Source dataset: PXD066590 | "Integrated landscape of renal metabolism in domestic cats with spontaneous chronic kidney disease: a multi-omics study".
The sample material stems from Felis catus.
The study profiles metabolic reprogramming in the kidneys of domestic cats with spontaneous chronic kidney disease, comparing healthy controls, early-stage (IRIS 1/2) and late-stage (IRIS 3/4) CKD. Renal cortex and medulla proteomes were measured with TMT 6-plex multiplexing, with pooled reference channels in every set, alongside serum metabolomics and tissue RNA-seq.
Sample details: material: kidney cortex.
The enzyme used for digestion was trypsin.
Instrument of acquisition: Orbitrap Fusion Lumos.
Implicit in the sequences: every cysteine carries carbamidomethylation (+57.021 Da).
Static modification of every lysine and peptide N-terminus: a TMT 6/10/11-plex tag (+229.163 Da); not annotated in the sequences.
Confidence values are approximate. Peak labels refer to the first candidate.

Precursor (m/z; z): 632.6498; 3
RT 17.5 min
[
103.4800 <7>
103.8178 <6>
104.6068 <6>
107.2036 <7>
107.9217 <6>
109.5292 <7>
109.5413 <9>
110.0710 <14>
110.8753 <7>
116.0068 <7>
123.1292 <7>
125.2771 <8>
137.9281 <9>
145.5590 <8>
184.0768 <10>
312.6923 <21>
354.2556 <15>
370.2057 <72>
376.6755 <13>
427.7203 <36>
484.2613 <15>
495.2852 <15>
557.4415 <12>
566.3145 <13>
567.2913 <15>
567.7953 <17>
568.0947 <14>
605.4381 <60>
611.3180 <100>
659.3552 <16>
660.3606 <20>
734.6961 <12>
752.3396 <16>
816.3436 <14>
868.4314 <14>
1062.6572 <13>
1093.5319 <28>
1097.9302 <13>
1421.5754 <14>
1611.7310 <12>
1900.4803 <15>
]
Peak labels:
110.07 immonium H
312.69 b(3)²⁺
370.21 b(4)²⁺
427.72 b(5)²⁺
484.26 b(6)²⁺
611.32 p-CH4SO³⁺
752.34 y(6)-CH4SO
816.34 y(6)
1093.53 y(9)-CH4SO
Hits:
- RTHN[Deamidated]DIIHNENM[Oxidation]R (confidence 0.60)
- other (confidence 0.40)